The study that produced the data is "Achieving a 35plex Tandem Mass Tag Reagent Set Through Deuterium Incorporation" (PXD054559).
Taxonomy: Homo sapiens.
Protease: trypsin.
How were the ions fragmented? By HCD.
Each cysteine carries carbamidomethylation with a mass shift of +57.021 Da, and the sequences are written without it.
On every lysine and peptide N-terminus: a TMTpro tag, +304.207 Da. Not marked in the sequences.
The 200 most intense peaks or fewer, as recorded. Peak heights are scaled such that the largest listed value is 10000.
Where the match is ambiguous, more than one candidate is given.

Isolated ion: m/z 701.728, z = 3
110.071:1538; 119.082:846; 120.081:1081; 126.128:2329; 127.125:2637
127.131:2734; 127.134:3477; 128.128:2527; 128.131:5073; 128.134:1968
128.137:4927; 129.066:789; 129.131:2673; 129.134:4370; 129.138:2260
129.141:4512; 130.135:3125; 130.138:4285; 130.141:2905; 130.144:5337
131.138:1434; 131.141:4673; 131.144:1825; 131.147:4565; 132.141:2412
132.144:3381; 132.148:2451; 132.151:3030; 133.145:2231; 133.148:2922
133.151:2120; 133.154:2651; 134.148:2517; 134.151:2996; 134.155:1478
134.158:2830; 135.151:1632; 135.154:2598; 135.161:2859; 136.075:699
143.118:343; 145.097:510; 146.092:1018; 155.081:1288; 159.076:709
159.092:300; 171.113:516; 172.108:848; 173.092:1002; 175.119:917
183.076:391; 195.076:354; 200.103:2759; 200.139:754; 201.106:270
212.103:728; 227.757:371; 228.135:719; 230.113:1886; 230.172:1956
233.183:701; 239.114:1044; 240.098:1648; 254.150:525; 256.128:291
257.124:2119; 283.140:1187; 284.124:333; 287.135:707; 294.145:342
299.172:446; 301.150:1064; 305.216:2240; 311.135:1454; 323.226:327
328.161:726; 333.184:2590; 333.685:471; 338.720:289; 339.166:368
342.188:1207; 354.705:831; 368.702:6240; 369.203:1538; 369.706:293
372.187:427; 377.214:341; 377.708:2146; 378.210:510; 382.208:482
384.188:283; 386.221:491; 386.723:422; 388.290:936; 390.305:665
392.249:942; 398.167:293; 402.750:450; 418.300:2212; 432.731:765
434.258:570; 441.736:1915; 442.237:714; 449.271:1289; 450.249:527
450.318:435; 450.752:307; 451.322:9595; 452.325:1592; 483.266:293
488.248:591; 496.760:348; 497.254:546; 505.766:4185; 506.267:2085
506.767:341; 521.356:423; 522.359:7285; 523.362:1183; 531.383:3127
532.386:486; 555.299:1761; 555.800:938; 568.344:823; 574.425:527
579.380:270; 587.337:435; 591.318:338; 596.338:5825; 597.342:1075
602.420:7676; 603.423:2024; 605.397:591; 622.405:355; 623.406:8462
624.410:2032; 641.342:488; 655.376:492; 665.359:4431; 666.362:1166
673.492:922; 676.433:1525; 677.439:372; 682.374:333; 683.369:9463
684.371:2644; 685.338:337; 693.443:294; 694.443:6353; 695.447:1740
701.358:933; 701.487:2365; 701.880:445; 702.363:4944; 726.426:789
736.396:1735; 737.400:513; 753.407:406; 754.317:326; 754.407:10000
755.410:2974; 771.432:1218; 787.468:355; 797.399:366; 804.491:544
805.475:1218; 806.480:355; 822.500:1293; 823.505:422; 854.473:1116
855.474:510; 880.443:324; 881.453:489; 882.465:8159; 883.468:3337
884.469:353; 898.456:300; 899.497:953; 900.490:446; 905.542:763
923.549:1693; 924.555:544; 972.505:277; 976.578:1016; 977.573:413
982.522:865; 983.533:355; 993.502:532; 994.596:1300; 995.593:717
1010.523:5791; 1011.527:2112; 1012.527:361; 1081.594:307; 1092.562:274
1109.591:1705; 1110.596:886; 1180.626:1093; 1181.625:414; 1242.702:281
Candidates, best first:
1. SGFSAQQVATQATAK (prob. 99%)
Modifications: only the fixed ones | Theoretical neutral mass: 2102.1617 Da | Backbone bonds with an ion: 14 of 14 | Protein: Aryl hydrocarbon receptor nuclear translocator (ARNT, P27540) | Protein positions: 645-659 | Observed mass: 2102.162 Da
Assignments: y1+ = 451.322; y2+ = 522.359; y3+ = 623.406; y4+ = 694.443; y5+ = 822.500; y6+ = 923.549; y7+ = 994.596; b1+ = 392.249; b2+ = 449.271; b3+ = 596.338; b4+ = 683.369; b5+ = 754.407; b6+ = 882.465; b7+ = 1010.523; b8+ = 1109.591; b9+ = 1180.626; y3-H2O+ = 605.397; y4-H2O+ = 676.433; y4-H2O++ = 338.720; y5-H2O+ = 804.491; y5-NH3+ = 805.475; y5-H2O++ = 402.750; y6-H2O+ = 905.542; y7-H2O+ = 976.578; b4-H2O+ = 665.359; b5-H2O+ = 736.396; b7-NH3+ = 993.502; b8-NH3+ = 1092.562; a3+ = 568.344; a4+ = 655.376; a6+ = 854.473; a8+ = 1081.594; int(VA-CO) = 143.118; int(AT-CO) = 145.097; int(AT-H2O) = 155.081; int(SA) = 159.076; int(VA) = 171.113; int(AQ-CO) = 172.108; int(AT) = 173.092; int(AQ) = 200.103; int(QV-CO) = 200.139; int(TQ-H2O) = 212.103; int(QV) = 228.135; int(TQ) = 230.113; int(QQ) = 257.124; int(ATQ-H2O) = 283.140; int(SAQ) = 287.135; int(QVA) = 299.172; int(ATQ) = 301.150; int(AQQ) = 328.161; int(ATQA) = 372.187; imm(F) = 120.081; whole tag = 305.216; reporter = 126.128; reporter = 127.125; reporter = 127.131; reporter = 127.134; reporter = 128.128; reporter = 128.131; reporter = 128.134; reporter = 128.137; reporter = 129.131; reporter = 129.134; reporter = 129.138; reporter = 129.141; reporter = 130.135; reporter = 130.138; reporter = 130.141; reporter = 130.144; reporter = 131.138; reporter = 131.141; reporter = 131.144; reporter = 131.147; reporter = 132.141; reporter = 132.144; reporter = 132.148; reporter = 132.151; reporter = 133.145; reporter = 133.148; reporter = 133.151; reporter = 133.154; reporter = 134.148; reporter = 134.151; reporter = 134.155; reporter = 134.158; reporter = 135.151; reporter = 135.154; reporter = 135.161; int(AQ) isotope = 201.106; y1+ isotope = 452.325; y2+ isotope = 523.362; b3+ isotope = 597.342; y3+ isotope = 624.410; b4-H2O+ isotope = 666.362; y4-H2O+ isotope = 677.439; b4+ isotope = 684.371; y4+ isotope = 695.447; b5-H2O+ isotope = 737.400; b5+ isotope = 755.410; y5-NH3+ isotope = 806.480; y5+ isotope = 823.505; a6+ isotope = 855.474; b6+ isotope = 883.468; b6+ 2nd isotope = 884.469; y6+ isotope = 924.555; y7-H2O+ isotope = 977.573; y7+ isotope = 995.593; b7+ isotope = 1011.527; b7+ 2nd isotope = 1012.527; b8+ isotope = 1110.596; b9+ isotope = 1181.625